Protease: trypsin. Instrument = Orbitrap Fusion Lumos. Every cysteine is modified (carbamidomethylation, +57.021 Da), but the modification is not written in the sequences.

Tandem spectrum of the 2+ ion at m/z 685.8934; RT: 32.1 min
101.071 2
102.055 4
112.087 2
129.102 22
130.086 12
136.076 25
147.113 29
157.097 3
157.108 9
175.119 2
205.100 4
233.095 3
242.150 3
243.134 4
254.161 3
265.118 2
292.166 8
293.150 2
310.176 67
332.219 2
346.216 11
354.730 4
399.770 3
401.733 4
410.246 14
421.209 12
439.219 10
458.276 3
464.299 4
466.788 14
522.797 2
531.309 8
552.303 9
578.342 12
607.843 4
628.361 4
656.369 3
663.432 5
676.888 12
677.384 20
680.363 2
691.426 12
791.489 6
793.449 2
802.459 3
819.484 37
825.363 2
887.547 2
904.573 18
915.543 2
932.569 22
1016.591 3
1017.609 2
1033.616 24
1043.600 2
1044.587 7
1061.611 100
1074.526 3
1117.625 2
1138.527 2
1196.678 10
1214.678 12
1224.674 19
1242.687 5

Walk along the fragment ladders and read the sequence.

Precursor (2+) at m/z 685.8934: neutral mass 1369.772 Da.

y series from the C-terminal end, starting value H2O + H+ (19.018):
y1 147.113: +128.095 = K
y2 310.176: +163.063 = Y
y3 439.219: +129.043 = E
y4 552.303: +113.084 = L/I
y5 680.363: +128.060 = Q
y6 793.449: +113.086 = L/I
y? 1117.625: +324.176 = an unassigned stretch
y? 1214.678: +97.053 = P
Remainder from the last y ion to MH+: 156.10 = R

b ladder, starting at 1.007 for a proton, read from the N-terminus:
b2 254.161: +253.154 = possibly P + R
b4 464.299: +210.138 = possibly L/I + P
b5 578.342: +114.043 = N
b6 691.426: +113.084 = L/I
b7 819.484: +128.058 = Q
b8 932.569: +113.085 = L/I
b9 1061.611: +129.042 = E
b10 1224.674: +163.063 = Y
What is left from the last b ion to MH+ less water: 128.09 = K

Putting the steps together: RP[210.138 Da]NLQLEYK. This is not a full sequence. Read L as L or I.

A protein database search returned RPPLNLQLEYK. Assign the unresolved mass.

- PL: calculated 210.137, observed 210.138
Whole peptide: calculated 1369.772 Da, measured 1369.772.

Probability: 0.99
Ion assignments: imm(Q) at 101.071, imm(E) at 102.055, imm(R-NH3) at 112.087, y1-H2O at 129.102, y1-NH3 at 130.086, imm(Y) at 136.076, y1 at 147.113, internal-LQ at 242.150, internal-LE at 243.134, b2 at 254.161, y2-H2O at 292.166, y2-NH3 at 293.150, y2 at 310.176, b6^2 at 346.216, b7-NH3^2 at 401.733, b7^2 at 410.246, y3-H2O at 421.209, y3 at 439.219, b8-NH3^2 at 458.276, b4 at 464.299, b8^2 at 466.788, b9-NH3^2 at 522.797, b9^2 at 531.309, y4 at 552.303, b5 at 578.342, y10^2 at 607.843, a6 at 663.432, precursor-H2O^2 at 676.888, precursor-NH3^2 at 677.384, y5 at 680.363, b6 at 691.426, a7 at 791.489, y6 at 793.449, b7-NH3 at 802.459, b7 at 819.484, a8 at 904.573, b8-NH3 at 915.543, b8 at 932.569, a9 at 1033.616, b9-H2O at 1043.600, b9-NH3 at 1044.587, b9 at 1061.611, y9 at 1117.625, y10-H2O at 1196.678, y10 at 1214.678, b10 at 1224.674